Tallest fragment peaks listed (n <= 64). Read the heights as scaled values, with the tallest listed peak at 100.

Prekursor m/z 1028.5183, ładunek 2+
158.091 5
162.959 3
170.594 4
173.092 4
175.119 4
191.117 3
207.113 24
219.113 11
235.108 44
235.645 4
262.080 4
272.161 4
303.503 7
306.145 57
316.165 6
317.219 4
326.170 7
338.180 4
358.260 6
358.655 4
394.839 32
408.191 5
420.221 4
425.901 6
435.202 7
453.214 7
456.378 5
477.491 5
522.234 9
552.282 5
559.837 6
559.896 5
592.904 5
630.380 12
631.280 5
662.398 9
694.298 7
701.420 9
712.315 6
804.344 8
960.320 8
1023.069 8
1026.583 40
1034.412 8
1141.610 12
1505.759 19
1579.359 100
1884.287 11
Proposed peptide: SFAFVSFEDPEVAAELLGK (0.99)
Formula: C96H142N20O30
Error: +1.0 ppm
Bond coverage: 9 of 18
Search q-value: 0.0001
Protein match: Tar DNA-binding protein, putative (G4LY23)
Neutral mass: 2055.022 Da
Order not shown by the fragments: S1-F2, S6-E8, P10-V12, A14-L16, L17-K19
Peak labels:
158.091 5 [?]
162.959 3 [?]
170.594 4 [?]
173.092 4 [?]
175.119 4 [?]
191.117 3 [?]
207.113 24 [a2]
219.113 11 [?]
235.108 44 [b2]
235.645 4 [?]
262.080 4 [?]
272.161 4 [?]
303.503 7 [?]
306.145 57 [b3]
316.165 6 [?]
317.219 4 [y3]
326.170 7 [PEV internal]
338.180 4 [?]
358.260 6 [?]
358.655 4 [?]
394.839 32 [?]
408.191 5 [?]
420.221 4 [?]
425.901 6 [?]
435.202 7 [b4-H2O]
453.214 7 [b4]
456.378 5 [?]
477.491 5 [?]
522.234 9 [?]
552.282 5 [b5]
559.837 6 [?]
559.896 5 [?]
592.904 5 [?]
630.380 12 [y6]
631.280 5 [?]
662.398 9 [?]
694.298 7 [?]
701.420 9 [y7]
712.315 6 [?]
804.344 8 [?]
960.320 8 [?]
1023.069 8 [?]
1026.583 40 [y10]
1034.412 8 [?]
1141.610 12 [y11]
1505.759 19 [?]
1579.359 100 [?]
1884.287 11 [?]

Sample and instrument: Sampled organism(s): Schistosoma mansoni. Recorded for this sample: material: esophageal fragment; time: adult, 45 days after mouse infection. Proteins were proteolysed with trypsin.